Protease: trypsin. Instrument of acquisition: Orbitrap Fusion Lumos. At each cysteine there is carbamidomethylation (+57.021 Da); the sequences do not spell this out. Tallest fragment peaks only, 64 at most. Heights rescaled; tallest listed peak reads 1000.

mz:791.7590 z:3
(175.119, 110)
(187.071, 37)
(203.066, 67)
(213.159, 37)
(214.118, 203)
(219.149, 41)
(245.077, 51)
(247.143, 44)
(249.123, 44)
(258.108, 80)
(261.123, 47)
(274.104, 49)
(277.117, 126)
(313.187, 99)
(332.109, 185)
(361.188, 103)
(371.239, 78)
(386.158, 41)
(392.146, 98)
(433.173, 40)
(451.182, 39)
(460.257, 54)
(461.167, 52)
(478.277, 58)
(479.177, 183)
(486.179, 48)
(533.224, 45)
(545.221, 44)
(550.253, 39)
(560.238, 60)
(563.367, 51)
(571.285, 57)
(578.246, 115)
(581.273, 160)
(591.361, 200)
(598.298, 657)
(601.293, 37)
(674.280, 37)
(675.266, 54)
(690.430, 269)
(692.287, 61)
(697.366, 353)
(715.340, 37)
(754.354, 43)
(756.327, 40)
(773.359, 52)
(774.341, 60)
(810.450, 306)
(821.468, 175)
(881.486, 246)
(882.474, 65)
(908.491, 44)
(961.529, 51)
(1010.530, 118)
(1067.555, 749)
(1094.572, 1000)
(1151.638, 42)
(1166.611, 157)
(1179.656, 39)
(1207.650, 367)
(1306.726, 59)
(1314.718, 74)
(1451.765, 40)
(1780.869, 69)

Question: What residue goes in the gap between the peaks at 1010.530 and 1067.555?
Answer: The separation is 57.025, consistent with glycine (G) at residue mass 57.021.

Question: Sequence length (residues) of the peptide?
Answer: 21 residues long.

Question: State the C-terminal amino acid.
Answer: R = arginine.

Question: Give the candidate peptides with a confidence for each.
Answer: VLQHLVMSADLVGEALVPYYR (confidence 99%)

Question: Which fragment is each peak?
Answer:
175.119 y(1)
187.071 internal-AD
213.159 b(2)
258.108 internal-GEA
261.123 internal-PY
274.104 internal-SAD
478.277 b(4)
563.367 a(5)
581.273 y(4)-17
591.361 b(5)
598.298 y(4)
690.430 b(6)
697.366 y(5)
810.450 y(6)
821.468 b(7)
881.486 y(7)
961.529 b(9)-18
1010.530 y(8)
1067.555 y(9)
1094.572 b(10)
1166.611 y(10)
1179.656 a(11)
1207.650 b(11)
1306.726 b(12)

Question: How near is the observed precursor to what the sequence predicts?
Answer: The error is -0.4 ppm relative to the theoretical m/z of 791.7594.